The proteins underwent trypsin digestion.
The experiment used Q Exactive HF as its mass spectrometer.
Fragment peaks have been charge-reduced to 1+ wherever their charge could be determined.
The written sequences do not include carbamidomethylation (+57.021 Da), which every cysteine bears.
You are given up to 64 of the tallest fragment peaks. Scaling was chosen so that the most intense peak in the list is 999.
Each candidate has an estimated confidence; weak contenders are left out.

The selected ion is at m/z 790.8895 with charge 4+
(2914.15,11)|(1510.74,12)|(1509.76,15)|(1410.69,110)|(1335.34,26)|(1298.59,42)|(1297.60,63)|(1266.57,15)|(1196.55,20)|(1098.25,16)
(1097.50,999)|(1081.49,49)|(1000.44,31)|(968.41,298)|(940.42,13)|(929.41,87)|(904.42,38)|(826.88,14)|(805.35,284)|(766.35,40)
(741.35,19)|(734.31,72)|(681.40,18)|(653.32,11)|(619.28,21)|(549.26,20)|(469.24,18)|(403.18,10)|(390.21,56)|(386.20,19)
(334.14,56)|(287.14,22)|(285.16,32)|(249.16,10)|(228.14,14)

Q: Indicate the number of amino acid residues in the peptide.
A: It has 29 residues.

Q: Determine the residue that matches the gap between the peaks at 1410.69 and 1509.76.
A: The peaks are 99.07 apart, matching valine (V) with residue mass 99.07.

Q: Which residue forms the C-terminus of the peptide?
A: R, that is, arginine.

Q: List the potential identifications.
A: M(+15.99)RETAEAYLGGAVTNAVITVPAYFNDSQR (very strong, 99%)

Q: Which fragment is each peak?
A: 228.14 internal LGG, 285.16 internal NAV, 287.14 internal TNA, 386.20 internal AVTN, 390.21 y3, 403.18 b7^2, 549.26 y9^2, 619.28 y5, 734.31 b6, 741.35 b7-CH4SO, 766.35 y6, 805.35 b7, 904.42 b8-CH4SO, 929.41 y7, 940.42 a8, 968.41 b8, 1000.44 y8, 1081.49 b9, 1097.50 y9, 1196.55 y10, 1266.57 b12, 1297.60 y11, 1410.69 y12, 1509.76 y13

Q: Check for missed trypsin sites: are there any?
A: No cut occurred after R2, so the count is 1.